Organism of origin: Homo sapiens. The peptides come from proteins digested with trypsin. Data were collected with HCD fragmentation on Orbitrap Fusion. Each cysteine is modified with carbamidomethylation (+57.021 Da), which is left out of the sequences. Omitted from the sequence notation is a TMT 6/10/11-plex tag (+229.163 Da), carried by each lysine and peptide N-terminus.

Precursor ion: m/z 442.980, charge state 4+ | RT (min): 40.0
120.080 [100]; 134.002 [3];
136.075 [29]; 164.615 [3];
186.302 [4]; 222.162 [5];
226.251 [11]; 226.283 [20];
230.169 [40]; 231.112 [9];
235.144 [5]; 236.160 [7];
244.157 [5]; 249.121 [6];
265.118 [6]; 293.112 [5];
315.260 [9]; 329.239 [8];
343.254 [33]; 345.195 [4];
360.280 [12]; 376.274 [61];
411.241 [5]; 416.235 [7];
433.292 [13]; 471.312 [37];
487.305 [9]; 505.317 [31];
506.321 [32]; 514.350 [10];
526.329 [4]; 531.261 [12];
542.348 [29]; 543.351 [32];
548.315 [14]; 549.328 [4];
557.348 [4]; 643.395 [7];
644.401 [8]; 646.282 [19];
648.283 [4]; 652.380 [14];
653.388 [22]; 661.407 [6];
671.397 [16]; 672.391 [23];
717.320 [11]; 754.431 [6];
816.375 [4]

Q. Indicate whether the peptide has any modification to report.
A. None to report.

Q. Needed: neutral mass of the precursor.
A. 1767.891 Da, calculated as (m/z − 1.00728) × 4.

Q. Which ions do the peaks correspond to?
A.
376.274: y1+
230.169: whole tag
136.075: immonium Y
646.282: b4+
548.315: y3+
433.292: y2+
531.261: b3+
717.320: b5+
416.235: b2+
643.395: y4-H2O+
661.407: y4+
345.195: b1+
816.375: b6+

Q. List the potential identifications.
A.
1) DADDAVYELDGK (0.99)

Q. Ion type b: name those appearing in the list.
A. b1, b2, b3, b4, b5 and b6.

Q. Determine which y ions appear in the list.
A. y1, y2, y3 and y4.

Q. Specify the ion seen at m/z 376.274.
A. The ion y1+ gives the peak at m/z 376.274; it corresponds to the last residue (K), charge 1+.

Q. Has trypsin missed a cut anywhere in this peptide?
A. No.